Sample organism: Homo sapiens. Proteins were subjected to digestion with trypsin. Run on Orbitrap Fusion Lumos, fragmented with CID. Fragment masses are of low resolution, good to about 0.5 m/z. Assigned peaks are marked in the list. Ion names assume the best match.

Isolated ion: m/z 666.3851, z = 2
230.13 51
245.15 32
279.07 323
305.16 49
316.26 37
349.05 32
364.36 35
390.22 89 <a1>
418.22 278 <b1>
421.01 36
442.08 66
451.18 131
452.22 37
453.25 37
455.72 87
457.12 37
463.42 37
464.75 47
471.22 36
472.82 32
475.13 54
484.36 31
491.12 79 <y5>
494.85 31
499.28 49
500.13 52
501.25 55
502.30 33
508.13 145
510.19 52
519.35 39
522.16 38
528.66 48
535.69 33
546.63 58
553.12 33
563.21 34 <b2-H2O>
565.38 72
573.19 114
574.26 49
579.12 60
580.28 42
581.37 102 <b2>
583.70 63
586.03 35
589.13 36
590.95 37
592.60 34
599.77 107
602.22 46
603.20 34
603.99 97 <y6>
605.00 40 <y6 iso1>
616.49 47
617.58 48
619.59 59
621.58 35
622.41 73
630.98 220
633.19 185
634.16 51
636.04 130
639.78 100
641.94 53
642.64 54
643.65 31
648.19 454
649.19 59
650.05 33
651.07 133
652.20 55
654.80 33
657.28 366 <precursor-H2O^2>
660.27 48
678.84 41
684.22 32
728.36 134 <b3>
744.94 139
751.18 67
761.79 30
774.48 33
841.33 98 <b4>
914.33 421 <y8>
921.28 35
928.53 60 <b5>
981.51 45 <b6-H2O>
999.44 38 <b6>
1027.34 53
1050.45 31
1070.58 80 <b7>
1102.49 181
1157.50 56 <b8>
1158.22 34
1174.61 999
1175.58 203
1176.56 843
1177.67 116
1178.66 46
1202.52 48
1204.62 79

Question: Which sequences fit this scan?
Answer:
1. [+304.2071]-LYFLSAASR 99%

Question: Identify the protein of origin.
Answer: Ryanodine receptor 2 (RYR2, Q92736), residues 2980 to 2988.

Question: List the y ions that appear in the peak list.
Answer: y5, y6 and y8.

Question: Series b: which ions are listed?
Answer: b1, b2, b3, b4, b5, b6, b7 and b8.

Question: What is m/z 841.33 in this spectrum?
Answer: m/z 841.33 = b4; the first 4 residues (LYFL), charge 1+.